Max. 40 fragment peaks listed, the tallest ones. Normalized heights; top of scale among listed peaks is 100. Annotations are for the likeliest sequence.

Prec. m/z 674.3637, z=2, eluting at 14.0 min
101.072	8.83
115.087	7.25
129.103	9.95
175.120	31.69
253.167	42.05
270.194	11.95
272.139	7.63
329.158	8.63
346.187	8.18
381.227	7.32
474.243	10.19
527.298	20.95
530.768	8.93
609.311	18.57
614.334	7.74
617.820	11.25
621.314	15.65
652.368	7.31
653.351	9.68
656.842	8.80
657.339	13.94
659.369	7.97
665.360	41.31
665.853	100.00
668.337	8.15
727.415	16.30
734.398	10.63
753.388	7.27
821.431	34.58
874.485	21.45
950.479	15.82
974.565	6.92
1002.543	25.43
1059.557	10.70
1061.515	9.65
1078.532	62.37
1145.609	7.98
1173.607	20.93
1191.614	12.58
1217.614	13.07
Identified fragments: 175.120 = y1+; 346.187 = y3+; 474.243 = y4+; 621.314 = y5+; 734.398 = y6+; 821.431 = y7+; 950.479 = y8+; 1078.532 = y9+; 617.820 = y10++; 270.194 = b2+; 527.298 = b4+; 614.334 = b5+; 727.415 = b6+; 874.485 = b7+; 1002.543 = b8+; 1059.557 = b9+; 1173.607 = b10+; 272.139 = y2-NH3+; 329.158 = y3-NH3+; 1061.515 = y9-NH3+; 530.768 = y9-H2O++; 1217.614 = y10-NH3+; 609.311 = y10-NH3++; 253.167 = b2-NH3+; 381.227 = b3-NH3+; 1145.609 = a10+; 665.360 = precursor-H2O++; 665.853 = precursor-NH3++; 101.072 = imm(Q)
Candidate: IRQESLFQGNR - high
Mods: none | Monoisotopic mass: 1346.7055 Da | Share of listed intensity explained: 86% | Cleavages seen: 10 of 10 | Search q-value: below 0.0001 | Protein's organism: Acididesulfobacillus acetoxydans | Neutral mass: 1346.713 Da

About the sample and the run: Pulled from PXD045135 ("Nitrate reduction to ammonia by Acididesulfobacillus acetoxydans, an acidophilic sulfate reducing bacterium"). The sample was taken from Acididesulfobacillus acetoxydans. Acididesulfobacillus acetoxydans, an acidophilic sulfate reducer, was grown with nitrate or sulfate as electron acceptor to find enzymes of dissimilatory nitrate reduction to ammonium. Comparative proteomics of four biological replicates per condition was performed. Digestion: trypsin. Instrument: Orbitrap Exploris 480, HCD.